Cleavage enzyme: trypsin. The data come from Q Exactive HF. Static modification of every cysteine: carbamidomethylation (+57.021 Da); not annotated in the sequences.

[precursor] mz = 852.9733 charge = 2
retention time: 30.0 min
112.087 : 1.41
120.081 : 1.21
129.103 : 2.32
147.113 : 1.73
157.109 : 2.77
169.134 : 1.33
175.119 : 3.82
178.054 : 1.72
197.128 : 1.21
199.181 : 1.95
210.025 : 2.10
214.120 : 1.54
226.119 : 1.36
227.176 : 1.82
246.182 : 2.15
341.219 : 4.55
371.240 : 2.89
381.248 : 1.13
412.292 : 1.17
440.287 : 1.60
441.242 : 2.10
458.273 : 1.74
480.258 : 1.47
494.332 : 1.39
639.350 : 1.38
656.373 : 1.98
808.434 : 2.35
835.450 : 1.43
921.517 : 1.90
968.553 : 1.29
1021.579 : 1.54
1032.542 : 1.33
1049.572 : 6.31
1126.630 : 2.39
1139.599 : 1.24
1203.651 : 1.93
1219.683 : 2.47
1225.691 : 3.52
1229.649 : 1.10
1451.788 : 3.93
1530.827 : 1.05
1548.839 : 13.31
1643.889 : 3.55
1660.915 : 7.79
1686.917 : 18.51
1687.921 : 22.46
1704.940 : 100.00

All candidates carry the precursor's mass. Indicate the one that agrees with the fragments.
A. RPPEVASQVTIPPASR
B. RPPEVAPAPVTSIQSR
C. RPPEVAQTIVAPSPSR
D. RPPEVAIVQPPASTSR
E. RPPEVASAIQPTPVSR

Candidate E, RPPEVASAIQPTPVSR.

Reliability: high
Fragment assignments: 112.087 -> imm(R-NH3); 157.109 -> y(1)-H2O; 175.119 -> y(1); 441.242 -> y(4)-NH3; 458.273 -> y(4); 480.258 -> b(4); 639.350 -> y(6)-NH3; 656.373 -> y(6); 808.434 -> b(8); 921.517 -> b(9); 968.553 -> y(9); 1021.579 -> a(10); 1032.542 -> b(10)-NH3; 1049.572 -> b(10); 1126.630 -> y(11); 1225.691 -> y(12); 1451.788 -> y(14); 1530.827 -> b(15); 1548.839 -> y(15); 1704.940 -> precursor